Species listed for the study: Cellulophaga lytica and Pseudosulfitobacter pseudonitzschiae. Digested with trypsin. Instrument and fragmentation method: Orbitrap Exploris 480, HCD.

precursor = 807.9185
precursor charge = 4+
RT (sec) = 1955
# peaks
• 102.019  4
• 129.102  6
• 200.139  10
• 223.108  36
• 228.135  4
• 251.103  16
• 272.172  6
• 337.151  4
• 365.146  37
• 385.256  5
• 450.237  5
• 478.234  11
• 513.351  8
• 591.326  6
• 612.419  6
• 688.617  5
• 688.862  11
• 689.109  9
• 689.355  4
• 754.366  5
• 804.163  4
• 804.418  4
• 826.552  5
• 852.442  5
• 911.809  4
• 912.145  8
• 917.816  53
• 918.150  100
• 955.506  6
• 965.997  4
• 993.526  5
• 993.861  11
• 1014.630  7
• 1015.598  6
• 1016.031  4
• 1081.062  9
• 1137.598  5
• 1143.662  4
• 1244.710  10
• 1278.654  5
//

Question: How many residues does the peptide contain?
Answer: Peptide length = 29 residues.

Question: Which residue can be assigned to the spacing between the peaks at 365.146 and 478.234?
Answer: The step is 113.088; leucine or isoleucine (L/I) has residue mass 113.084 and matches it.

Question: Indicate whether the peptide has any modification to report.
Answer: No modification to report.

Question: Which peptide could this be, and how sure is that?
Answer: SYNLPVGSHIMVDDNDKVTEGMTLVKIPR
Conf.: very strong
Also possible: -

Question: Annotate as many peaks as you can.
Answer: 272.172 [y(2)+] | 385.256 [y(3)+] | 513.351 [y(4)+] | 612.419 [y(5)+] | 826.552 [y(7)+] | 1014.630 [y(9)+] | 1143.662 [y(10)+] | 1244.710 [y(11)+] | 965.997 [y(17)++] | 1081.062 [y(19)++] | 1137.598 [y(20)++] | 804.418 [y(21)+++] | 852.442 [y(23)+++] | 917.816 [y(25)+++] | 955.506 [y(26)+++] | 993.526 [y(27)+++] | 251.103 [b(2)+] | 365.146 [b(3)+] | 478.234 [b(4)+] | 223.108 [a(2)+] | 337.151 [a(3)+] | 450.237 [a(4)+] | 200.139 [internal-NL-CO] | 228.135 [internal-NL] | 591.326 [internal-PVGSHI] | 918.150 [y(25)+++ iso1] | 993.861 [y(27)+++ iso1]

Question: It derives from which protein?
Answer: DNA-directed RNA polymerase subunit beta' (rpoC, F0RA29, Cellulophaga lytica), residues 1101 to 1129.

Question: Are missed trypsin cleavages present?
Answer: 2 missed, following K17 and K26.